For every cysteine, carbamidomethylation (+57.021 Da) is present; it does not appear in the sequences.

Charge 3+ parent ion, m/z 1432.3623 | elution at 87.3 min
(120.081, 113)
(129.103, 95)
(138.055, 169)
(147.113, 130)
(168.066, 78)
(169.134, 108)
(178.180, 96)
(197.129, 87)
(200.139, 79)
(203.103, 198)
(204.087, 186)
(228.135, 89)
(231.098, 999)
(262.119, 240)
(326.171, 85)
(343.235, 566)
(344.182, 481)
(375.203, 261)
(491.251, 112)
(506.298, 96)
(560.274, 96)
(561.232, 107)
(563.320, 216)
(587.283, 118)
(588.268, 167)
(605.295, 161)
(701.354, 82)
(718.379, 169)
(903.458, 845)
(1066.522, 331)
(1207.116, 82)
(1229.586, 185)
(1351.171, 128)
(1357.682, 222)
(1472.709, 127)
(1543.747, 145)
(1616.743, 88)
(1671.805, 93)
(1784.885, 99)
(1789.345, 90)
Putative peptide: TEIFNIGLDEYANDATDAKGWSVLQADKYYPNEGYPVK - strong, 90%
Modified residues: none; Formula: C195H284N46O64; Calculated monoisotopic mass: 4294.0382 Da; Precursor mass error: +6.2 ppm; Intensity explained: 89%; Bonds covered: 18 of 37; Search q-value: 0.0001; Order not shown by the fragments: T1-E2, G7-D17, A18-V23, P31-E33, P36-V37
Matched peaks:
* 120.081 = immonium F
* 129.103 = y1-H2O+
* 147.113 = y1+
* 169.134 = int. PV-CO
* 197.129 = int. PV
* 200.139 = int. AK
* 203.103 = a2+
* 228.135 = int. NI
* 231.098 = b2+
* 262.119 = int. FN
* 326.171 = b3-H2O+
* 343.235 = y3+
* 344.182 = b3+
* 375.203 = int. IFN
* 491.251 = b4+
* 506.298 = y4+
* 561.232 = int. PNEGY
* 563.320 = y5+
* 587.283 = b5-H2O+
* 588.268 = b5-NH3+
* 605.295 = b5+
* 701.354 = b6-NH3+
* 718.379 = b6+
* 903.458 = y8+
* 1066.522 = y9+
* 1207.116 = y21++
* 1229.586 = y10+
* 1357.682 = y11+
* 1472.709 = y12+
* 1543.747 = y13+
* 1671.805 = y14+
* 1784.885 = y15+
* 1789.345 = y32++

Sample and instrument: The enzyme used for digestion was trypsin. Fragmentation: HCD; instrument: Orbitrap Fusion Lumos.